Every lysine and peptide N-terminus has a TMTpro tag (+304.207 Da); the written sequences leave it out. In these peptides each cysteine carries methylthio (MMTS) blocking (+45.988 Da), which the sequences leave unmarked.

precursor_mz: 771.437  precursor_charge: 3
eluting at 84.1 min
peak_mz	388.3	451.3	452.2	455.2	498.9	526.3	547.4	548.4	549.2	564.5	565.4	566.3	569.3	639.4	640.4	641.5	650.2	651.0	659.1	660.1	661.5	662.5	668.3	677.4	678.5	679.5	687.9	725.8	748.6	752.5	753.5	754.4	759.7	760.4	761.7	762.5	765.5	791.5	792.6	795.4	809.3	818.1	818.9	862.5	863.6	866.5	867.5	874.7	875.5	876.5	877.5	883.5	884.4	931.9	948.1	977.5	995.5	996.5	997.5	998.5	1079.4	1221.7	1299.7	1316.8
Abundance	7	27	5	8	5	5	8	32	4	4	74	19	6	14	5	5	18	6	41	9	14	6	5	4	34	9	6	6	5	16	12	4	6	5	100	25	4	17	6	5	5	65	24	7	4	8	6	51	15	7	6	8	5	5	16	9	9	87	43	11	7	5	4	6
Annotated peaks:
451.3,y1+
565.4,y2+
678.5,y3+
791.5,y4+
862.5,y5+
1316.8,y9+
659.1,y9++
668.3,b3+
883.5,b5+
996.5,b6+
1221.7,b8+
725.8,b10++
761.7,b11++
818.1,b12++
874.7,b13++
548.4,y2-NH3+
1299.7,y9-NH3+
752.5,b11-H2O++
547.4,y2-H2O+ or b7++
452.2,y1+ isotope
549.2,y2-NH3+ isotope
566.3,y2+ isotope
679.5,y3+ isotope
792.6,y4+ isotope
863.6,y5+ isotope
884.4,b5+ isotope
997.5,b6+ isotope
Suggested sequence: CTLTNIPQTQALLNK
Assignment confidence: firm, 99%
Alternatives: n/a
Chemical formula: C88[13C]14H176N22[15N]4O29S2; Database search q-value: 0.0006; Protein match: Protein transport protein Sec24B (SEC24B, O95487); Residues: 562-576; Measured neutral mass: 2311.289 Da; Order not shown by the fragments: C1-L3, T4-N5, P7-Q8, T9-Q10

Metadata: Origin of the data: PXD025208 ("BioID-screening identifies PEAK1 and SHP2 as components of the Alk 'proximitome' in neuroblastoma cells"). The sample analysed here came from Homo sapiens. Sample details: strain: neuroblastoma cell line expressing inducible ALK-BirA*; material: cells; extract: streptavidin pull-down of biotinylated proteins. The protease here was trypsin. MS/MS on Orbitrap Fusion Lumos, fragmentation by CID. MS2 resolution: low (0.5 m/z tolerance).